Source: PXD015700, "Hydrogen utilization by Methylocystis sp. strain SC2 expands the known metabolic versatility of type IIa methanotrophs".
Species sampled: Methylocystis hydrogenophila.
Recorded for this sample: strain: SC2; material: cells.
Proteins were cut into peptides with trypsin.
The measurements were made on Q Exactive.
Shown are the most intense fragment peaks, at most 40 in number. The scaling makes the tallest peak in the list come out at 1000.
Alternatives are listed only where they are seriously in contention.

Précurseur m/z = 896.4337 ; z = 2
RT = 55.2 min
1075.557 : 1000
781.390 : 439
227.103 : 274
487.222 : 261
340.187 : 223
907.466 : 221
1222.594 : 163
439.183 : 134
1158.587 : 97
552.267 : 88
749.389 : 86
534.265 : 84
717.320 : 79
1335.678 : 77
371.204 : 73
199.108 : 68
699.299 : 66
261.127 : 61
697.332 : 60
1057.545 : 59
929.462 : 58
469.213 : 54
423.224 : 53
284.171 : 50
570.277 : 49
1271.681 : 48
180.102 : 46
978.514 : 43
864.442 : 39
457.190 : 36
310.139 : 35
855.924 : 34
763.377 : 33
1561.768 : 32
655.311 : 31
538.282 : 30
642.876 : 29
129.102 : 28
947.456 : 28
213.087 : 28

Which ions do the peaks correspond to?
129.10  y1-18
199.11  int TP
213.09  b2-18
227.10  int PE
261.13  int LM[Oxidation]
284.17  y2
310.14  b3-18
340.19  int PEL
371.20  y3
439.18  b4-18
457.19  b4
487.22  int PELM[Oxidation]
534.27  y4
538.28  y9^2
552.27  b5-18
570.28  b5
655.31  int PELM[Oxidation]PA
697.33  y5
699.30  b6-18
749.39  y13-64^2
781.39  y13^2
907.47  y7
978.51  y8
1057.55  y9-18
1075.56  y9
1158.59  y10-64
1222.59  y10
1271.68  y11-64
1335.68  y11
1561.77  y13

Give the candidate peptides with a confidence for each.
ETPELM[Oxidation]PAPIYYSHK
Certainty: firm, 99%
Alternatives: -

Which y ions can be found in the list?
y2, y3, y4, y5, y7, y8, y9, y10, y11 and y13.

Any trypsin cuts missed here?
Missed sites: 0.